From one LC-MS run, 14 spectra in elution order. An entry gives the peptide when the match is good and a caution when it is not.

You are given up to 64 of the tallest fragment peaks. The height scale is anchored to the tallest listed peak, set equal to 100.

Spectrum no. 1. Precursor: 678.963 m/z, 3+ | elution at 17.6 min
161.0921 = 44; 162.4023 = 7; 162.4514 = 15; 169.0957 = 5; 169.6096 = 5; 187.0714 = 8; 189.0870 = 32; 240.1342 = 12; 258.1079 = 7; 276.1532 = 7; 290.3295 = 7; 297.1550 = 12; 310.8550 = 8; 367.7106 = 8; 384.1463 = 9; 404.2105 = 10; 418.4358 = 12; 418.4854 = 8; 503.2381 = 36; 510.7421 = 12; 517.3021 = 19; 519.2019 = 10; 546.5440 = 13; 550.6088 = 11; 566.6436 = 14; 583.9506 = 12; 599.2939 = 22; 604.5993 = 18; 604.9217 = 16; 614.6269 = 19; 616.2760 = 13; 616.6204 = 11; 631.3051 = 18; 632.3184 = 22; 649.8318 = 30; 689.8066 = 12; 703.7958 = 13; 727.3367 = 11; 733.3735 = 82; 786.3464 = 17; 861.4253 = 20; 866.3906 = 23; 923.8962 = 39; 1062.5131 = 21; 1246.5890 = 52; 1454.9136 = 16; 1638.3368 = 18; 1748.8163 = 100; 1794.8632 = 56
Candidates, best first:
1) TSPAQHS(ph)PSSNQTDIQEK: 98%
Formula: C79H128N25O36P | Bonds covered: 9 of 17 | Protein: Microtubule-associated protein 1B-like (LOC113049537, A0A6P6K7B5) | Position in protein: 1680-1697
Interpreted peaks:
y16-98 1748.8163
y6 733.3735
y11 1246.5890
a2 161.0921
y16^2+ 923.8962
b2 189.0870
y5 632.3184
y9 1062.5131
y7 861.4253
y4 517.3021
internal PAQ 297.1550
y3 404.2105
internal QE 258.1079
y2 276.1532
internal PA 169.0957

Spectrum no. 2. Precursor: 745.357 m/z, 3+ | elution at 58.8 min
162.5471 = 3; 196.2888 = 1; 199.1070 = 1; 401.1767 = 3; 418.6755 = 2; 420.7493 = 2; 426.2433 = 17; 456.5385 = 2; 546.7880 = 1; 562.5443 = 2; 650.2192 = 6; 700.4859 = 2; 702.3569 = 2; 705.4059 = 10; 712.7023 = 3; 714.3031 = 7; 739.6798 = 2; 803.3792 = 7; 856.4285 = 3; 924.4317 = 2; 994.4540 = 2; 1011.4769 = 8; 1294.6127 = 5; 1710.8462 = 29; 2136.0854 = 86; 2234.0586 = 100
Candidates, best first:
1) REDSPEPLSPVSHPIS(ph)PPGR: 90%
Formula: C93H149N28O34P | Bonds covered: 7 of 19 | Protein: MAP7 domain-containing protein 2a isoform X1 (map7d2a, A0A6P6K2K6) | Position in protein: 607-626
Interpreted peaks:
parent 2234.0586
b16-98 1710.8462
y4 426.2433
y7-98 705.4059
b9 1011.4769
b6 714.3031
y7 803.3792
b12 1294.6127
parent-98^3+ 712.7023
b3 401.1767
b8 924.4317
b9-17 994.4540
parent-17^3+ 739.6798

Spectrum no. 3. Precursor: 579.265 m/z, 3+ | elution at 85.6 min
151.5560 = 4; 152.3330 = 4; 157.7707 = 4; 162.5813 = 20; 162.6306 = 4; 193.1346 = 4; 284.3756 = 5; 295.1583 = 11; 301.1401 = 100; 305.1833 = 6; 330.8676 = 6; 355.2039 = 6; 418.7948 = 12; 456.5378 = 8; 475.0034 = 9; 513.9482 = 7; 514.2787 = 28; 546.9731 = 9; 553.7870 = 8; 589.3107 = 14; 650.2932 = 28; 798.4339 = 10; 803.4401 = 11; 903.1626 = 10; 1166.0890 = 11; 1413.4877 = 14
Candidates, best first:
1) S(ph)IS(ph)RDTITIHFSAK: 30%
2) S(ph)ISRDT(ph)ITIHFSAK: 15%
3) SIS(ph)RDT(ph)ITIHFSAK: 10%
Localization is not certain.
Interpreted peaks for the leading candidate:
y5 589.3107
y7 803.4401
y5^2+ 295.1583
y3 305.1833

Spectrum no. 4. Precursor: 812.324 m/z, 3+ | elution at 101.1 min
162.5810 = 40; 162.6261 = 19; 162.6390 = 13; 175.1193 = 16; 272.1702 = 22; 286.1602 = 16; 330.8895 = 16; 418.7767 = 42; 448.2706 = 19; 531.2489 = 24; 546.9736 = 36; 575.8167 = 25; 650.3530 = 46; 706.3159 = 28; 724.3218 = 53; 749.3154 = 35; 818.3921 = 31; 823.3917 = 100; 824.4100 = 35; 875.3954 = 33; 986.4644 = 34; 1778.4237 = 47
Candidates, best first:
1) TDHGAEIVYQS(ph)PDIS(ph)MDGSPR: 70%
2) TDHGAEIVY(ph)QS(ph)PDISMDGSPR: 10%
Localization is not certain.
Interpreted peaks for the leading candidate:
b8 823.3917
b7 724.3218
b9 986.4644
b7-18 706.3159
y5 531.2489
y2 272.1702
y1 175.1193

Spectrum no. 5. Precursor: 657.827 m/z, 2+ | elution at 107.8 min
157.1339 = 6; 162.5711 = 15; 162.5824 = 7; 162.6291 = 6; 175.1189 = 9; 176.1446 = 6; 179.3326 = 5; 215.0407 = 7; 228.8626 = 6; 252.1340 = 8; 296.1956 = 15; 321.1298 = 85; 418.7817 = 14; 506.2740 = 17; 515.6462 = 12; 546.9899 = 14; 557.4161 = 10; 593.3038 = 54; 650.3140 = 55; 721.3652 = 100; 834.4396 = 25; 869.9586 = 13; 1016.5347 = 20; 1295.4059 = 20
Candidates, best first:
1) ISS(ph)LLQSPSFR: 70%
2) IS(ph)SLLQSPSFR: 25%
Localization is not certain.
Protein: Beta-adducin isoform X1 (add2, A0A6P6MW59) | Position in protein: 43-53
Interpreted peaks for the leading candidate:
y6 721.3652
y5 593.3038
y7 834.4396
y9-98 1016.5347
y4 506.2740
y1 175.1189

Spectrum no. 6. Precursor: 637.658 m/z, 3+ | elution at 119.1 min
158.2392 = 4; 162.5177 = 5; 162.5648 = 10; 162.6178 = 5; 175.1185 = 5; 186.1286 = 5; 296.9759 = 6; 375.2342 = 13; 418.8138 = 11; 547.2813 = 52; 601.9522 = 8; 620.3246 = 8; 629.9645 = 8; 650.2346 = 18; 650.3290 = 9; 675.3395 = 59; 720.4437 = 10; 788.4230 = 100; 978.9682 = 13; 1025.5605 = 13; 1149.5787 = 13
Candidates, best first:
1) S(ph)KSLSLADQILQGDSLR: 35%
2) SKSLS(ph)LADQILQGDSLR: 25%
3) SKS(ph)LSLADQILQGDSLR: 25%
Localization is not certain.
Protein: Bystin (bysl, A0A6P6N4U1) | Position in protein: 7-23
Interpreted peaks for the leading candidate:
y7 788.4230
y6 675.3395
y5 547.2813
y3 375.2342
b10-98 1025.5605
y1 175.1185

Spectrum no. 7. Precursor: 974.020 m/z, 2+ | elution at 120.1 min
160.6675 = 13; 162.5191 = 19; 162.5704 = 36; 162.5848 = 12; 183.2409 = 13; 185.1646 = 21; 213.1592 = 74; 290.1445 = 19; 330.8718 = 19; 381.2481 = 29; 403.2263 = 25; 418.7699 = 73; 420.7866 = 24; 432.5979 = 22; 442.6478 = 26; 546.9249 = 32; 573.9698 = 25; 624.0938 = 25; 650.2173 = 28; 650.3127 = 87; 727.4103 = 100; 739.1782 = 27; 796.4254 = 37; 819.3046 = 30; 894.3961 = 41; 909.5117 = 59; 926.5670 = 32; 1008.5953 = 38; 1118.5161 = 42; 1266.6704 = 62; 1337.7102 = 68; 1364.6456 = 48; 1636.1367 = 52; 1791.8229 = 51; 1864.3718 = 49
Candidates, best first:
1) VLISVATQQIS(ph)PVQIDR: 99%
Formula: C82H144N23O29P | Bonds covered: 6 of 16
Interpreted peaks:
y6 727.4103
b2 213.1592
y12-98 1337.7102
y11-98 1266.6704
y8-98 909.5117
y11 1364.6456
y9-17 1118.5161
y7 894.3961
y7-98 796.4254
y3 403.2263
a2 185.1646
y2 290.1445

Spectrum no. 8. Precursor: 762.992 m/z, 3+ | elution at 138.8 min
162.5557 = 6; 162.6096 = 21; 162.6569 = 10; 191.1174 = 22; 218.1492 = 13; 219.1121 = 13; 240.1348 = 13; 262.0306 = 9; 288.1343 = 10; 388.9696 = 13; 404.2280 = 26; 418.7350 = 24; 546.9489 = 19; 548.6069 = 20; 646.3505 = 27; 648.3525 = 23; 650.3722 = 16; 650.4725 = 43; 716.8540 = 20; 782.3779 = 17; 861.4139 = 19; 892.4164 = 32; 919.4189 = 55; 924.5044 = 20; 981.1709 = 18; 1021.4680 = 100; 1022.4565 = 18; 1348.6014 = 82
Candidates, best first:
1) FAS(ph)FDKYPTEEDMIEWAK: 80%
2) FASFDKY(ph)PTEEDMIEWAK: 10%
Localization is not certain.
Interpreted peaks for the leading candidate:
y8 1021.4680
y11 1348.6014
y7 892.4164
y5 646.3505
y3 404.2280
a2 191.1174
b2 219.1121
y2 218.1492
b3-98 288.1343

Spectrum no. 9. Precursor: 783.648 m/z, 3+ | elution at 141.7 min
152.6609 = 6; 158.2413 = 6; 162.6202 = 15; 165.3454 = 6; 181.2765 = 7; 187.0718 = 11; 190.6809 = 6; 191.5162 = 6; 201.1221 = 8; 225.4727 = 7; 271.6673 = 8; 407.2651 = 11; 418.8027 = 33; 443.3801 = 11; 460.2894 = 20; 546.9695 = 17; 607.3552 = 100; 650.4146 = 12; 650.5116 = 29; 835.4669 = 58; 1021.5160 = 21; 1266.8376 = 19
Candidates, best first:
1) VLDS(ph)DEDDDDEGEDIFTIAR: 60%
Interpreted peaks:
y5 607.3552
y7 835.4669
y9 1021.5160
y4 460.2894
internal EG 187.0718

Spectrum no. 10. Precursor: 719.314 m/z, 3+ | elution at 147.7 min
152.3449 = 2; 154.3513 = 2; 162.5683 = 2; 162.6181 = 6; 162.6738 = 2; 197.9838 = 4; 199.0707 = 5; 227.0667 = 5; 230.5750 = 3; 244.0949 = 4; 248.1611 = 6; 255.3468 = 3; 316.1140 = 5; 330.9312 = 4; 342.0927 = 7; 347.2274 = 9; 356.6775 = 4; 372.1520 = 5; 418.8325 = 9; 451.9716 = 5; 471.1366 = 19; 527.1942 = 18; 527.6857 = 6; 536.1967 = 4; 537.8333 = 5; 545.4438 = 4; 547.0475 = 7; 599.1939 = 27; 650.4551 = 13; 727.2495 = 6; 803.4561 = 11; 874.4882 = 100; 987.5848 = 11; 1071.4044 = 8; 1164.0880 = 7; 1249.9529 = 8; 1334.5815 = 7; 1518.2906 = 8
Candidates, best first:
1) (ac)-S(ph)DDEQQDQTIAEDLVVTK: 99%
Formula: C85H139N22O41P | Bonds covered: 5 of 17 | Protein: Proliferation-associated protein 2G4-like (LOC113050913, A0A6P6KD23) | Position in protein: 2-19
Interpreted peaks:
y8 874.4882
b5-98 599.1939
b4-98 471.1366
y7 803.4561
y9 987.5848
y3 347.2274
b9-98 1071.4044
b3-98 342.0927
b6-98 727.2495
y2 248.1611
b2-98 227.0667
internal AED 316.1140
internal QQD 372.1520
internal QD 244.0949

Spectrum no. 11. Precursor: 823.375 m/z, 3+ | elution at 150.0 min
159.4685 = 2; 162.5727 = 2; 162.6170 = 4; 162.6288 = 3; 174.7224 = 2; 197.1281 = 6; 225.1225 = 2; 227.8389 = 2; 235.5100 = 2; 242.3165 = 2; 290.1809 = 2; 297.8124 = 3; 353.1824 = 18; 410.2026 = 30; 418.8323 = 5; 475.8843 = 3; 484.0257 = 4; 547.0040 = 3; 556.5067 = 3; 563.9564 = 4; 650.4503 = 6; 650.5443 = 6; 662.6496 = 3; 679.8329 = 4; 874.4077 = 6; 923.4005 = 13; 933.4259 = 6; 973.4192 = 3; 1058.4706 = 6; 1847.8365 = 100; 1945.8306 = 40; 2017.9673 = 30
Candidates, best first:
1) (pyro)-QIQGLTC(cam)DLESLRGSNES(ph)LER: 40%
2) (pyro)-QIQGLTC(cam)DLESLRGS(ph)NESLER: 30%
3) (pyro)-QIQGLTC(cam)DLES(ph)LRGSNESLER: 20%
Localization is not certain.
Interpreted peaks for the leading candidate:
y16 1945.8306
y18-98 2017.9673
b4 410.2026
b3 353.1824
y18^2+ 1058.4706
a2 197.1281
y12-98^2+ 679.8329
y16^2+ 973.4192
b2 225.1225

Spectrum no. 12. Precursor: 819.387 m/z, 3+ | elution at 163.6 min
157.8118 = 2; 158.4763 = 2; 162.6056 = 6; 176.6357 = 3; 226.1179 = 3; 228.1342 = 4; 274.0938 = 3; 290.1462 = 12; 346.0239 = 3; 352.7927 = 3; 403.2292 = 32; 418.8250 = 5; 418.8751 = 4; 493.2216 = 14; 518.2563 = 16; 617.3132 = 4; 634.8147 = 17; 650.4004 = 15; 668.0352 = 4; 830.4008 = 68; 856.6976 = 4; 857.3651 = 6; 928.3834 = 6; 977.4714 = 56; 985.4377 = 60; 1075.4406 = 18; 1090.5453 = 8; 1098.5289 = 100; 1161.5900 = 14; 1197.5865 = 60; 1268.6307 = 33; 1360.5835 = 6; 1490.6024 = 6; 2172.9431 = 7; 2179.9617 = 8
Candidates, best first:
1) NIAHYEEQLVALFGS(ph)SVDLRD: 50%
2) NIAHYEEQLVALFGSS(ph)VDLRD: 50%
Localization is not certain.
Protein: cAMP-dependent protein kinase type II-alpha regulatory subunit (prkar2aa, A0A6P6Q0L5) | Position in protein: 379-399
Interpreted peaks for the leading candidate:
b9 1098.5289
y8-98 830.4008
b8 985.4377
b10 1197.5865
y9-98 977.4714
b11 1268.6307
y3 403.2292
y9 1075.4406
b11^2+ 634.8147
y4 518.2563
y11-98 1161.5900
b8^2+ 493.2216
y2 290.1462
y10-98 1090.5453
y8 928.3834
b7 857.3651
b2 228.1342

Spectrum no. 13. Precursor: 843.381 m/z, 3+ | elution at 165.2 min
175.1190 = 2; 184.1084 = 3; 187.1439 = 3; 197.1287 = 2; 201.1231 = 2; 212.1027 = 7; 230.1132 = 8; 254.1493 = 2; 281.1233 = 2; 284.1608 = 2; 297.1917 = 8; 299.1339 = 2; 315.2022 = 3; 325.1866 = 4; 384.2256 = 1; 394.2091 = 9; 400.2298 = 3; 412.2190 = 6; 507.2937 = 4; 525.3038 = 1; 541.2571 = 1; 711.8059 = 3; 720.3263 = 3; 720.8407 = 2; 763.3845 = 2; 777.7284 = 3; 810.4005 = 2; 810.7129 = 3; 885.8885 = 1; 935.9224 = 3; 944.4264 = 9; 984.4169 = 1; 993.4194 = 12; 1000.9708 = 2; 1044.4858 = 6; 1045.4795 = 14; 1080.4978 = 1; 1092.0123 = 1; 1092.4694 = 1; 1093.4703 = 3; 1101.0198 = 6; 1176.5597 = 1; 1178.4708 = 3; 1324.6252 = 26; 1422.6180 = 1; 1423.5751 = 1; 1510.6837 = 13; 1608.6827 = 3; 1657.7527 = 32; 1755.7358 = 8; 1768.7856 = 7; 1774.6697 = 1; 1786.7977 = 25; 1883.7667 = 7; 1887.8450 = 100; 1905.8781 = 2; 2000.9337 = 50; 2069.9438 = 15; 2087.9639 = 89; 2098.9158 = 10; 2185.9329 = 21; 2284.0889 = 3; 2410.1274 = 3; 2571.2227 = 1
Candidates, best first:
1) AGTLSITEFADMLSGNMSGFRS(ph)R: 45%
2) AGTLSITEFADMLSGNMS(ph)GFRSR: 35%
3) AGTLSITEFADMLS(ph)GNMSGFRSR: 15%
Localization is not certain.
Interpreted peaks for the leading candidate:
y17-98 1887.8450
y19-98 2087.9639
y18-98 2000.9337
y15-98 1657.7527
y12-98 1324.6252
y16-98 1786.7977
y19 2185.9329
y14-98 1510.6837
y17^2+ 993.4194
y18 2098.9158
y17-98^2+ 944.4264
b3 230.1132
y15 1755.7358
b3-18 212.1027
y19-98^2+ 1044.4858
y20-98^2+ 1101.0198
b5-18 412.2190
b4-18 325.1866
y12^2+ 711.8059
y10 1178.4708
y14 1608.6827
y19^2+ 1093.4703
parent-98^3+ 810.7129
y13-98^2+ 720.3263
y18-98^2+ 1000.9708
internal LS 201.1231
y1 175.1190
y17-18^2+ 984.4169
y12 1422.6180
y10-98 1080.4978
b6-18 525.3038

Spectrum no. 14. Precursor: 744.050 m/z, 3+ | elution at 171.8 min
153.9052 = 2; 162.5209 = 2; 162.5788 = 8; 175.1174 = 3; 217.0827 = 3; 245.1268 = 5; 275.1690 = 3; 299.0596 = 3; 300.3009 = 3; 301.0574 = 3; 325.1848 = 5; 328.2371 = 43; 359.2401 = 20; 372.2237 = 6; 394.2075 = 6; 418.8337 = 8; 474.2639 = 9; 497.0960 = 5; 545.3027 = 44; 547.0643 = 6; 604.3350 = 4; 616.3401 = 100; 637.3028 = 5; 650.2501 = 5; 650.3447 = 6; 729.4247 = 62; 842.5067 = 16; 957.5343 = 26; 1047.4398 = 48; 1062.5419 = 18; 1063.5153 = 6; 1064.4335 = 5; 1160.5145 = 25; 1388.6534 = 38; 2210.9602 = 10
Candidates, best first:
1) NPLPS(ph)IETDLLDLLAADAIR: 85%
2) NPLPSIET(ph)DLLDLLAADAIR: 15%
Localization is not certain.
Formula: C95H161N24O35P | Bonds covered: 11 of 19 | Protein: RNA-binding protein NOB1 (LOC113079580, A0A6P6NF32) | Position in protein: 170-189
Interpreted peaks for the leading candidate:
y6 616.3401
y7 729.4247
b9 1047.4398
y5 545.3027
b12 1388.6534
y9 957.5343
b10 1160.5145
y3 359.2401
b10-98 1062.5419
y8 842.5067
y4 474.2639
b3 325.1848
b6-98 604.3350
y1 175.1174
internal TD 217.0827

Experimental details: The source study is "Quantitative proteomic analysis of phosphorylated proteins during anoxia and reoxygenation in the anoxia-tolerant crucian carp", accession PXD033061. Sample source (organism): Carassius carassius. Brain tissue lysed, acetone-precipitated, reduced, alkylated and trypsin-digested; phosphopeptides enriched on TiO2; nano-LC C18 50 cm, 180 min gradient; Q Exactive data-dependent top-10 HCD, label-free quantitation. The sample: material: brain; extract: phosphopeptides (TiO2 enrichment). Protein digestion was performed with trypsin. What were the spectra measured on? Q Exactive.